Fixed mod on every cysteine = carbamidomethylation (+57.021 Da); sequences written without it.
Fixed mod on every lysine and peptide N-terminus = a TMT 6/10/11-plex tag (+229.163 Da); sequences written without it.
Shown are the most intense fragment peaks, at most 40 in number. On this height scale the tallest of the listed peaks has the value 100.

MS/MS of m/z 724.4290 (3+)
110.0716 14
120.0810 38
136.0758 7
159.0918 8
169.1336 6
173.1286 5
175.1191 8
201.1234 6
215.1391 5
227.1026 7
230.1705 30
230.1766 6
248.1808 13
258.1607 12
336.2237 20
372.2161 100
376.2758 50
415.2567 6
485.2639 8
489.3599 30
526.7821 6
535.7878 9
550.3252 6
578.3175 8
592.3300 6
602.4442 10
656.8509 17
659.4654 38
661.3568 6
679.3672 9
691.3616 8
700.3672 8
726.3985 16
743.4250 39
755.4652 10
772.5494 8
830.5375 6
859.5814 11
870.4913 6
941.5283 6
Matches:
1) ERLDPETLESLGLIK, confident
Calculated monoisotopic mass: 2170.2615 Da; Cleavages seen: 11 of 14; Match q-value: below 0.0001; From protein: THO complex subunit 2 (THOC2, Q8NI27); Protein positions: 125-139; Precursor neutral mass: 2170.265 Da; Order not fixed by the main ion series: E1-R2, L3-D4, P5-E6
Fragment assignments: 173.13 = SL-CO internal, 201.12 = SL internal, 215.14 = TL internal, 227.10 = PE internal, 230.17 = cleaved tag, 258.16 = b2++, 372.22 = b4++, 376.28 = y1, 485.26 = b6++, 489.36 = y2, 526.78 = b7-H2O++, 535.79 = b7++, 592.33 = b8++, 602.44 = y3, 656.85 = b9++, 659.47 = y4, 691.36 = b10-H2O++, 700.37 = b10++, 726.40 = b4-NH3, 743.43 = b4, 772.55 = y5, 859.58 = y6

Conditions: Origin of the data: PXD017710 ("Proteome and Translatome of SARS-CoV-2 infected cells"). The material is from Homo sapiens. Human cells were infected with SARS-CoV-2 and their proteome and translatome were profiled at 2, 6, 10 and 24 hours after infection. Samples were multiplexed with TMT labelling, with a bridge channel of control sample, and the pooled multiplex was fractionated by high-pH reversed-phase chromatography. The sample: run type: fraction series; material: cells; fraction: 4. Digested with trypsin. These are HCD spectra acquired on Q Exactive HF.